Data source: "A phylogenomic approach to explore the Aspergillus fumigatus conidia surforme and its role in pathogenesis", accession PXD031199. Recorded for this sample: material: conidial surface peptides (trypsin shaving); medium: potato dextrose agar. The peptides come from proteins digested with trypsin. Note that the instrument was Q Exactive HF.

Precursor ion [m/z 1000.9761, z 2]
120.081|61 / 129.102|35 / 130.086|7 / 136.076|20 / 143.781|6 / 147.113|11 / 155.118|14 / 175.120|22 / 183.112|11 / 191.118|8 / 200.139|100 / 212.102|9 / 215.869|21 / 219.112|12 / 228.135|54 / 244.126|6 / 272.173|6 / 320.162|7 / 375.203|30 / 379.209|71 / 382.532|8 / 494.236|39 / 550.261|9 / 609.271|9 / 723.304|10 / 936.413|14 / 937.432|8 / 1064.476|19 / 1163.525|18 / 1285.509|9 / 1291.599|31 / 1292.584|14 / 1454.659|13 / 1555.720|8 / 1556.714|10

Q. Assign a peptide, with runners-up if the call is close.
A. NIFATYGAVQNVNDDGFR (99%)

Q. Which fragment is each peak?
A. imm(F) at 120.081, imm(Y) at 136.076, y1 at 175.120, internal-FA-CO at 191.118, a2 at 200.139, internal-FA at 219.112, b2 at 228.135, internal-FAT at 320.162, b3 at 375.203, y3 at 379.209, y4 at 494.236, y5 at 609.271, y6 at 723.304, y8 at 936.413, y9 at 1064.476, y10 at 1163.525, y12 at 1291.599, y13 at 1454.659, y14 at 1555.720, y14 iso1 at 1556.714

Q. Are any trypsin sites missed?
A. No missed cleavages.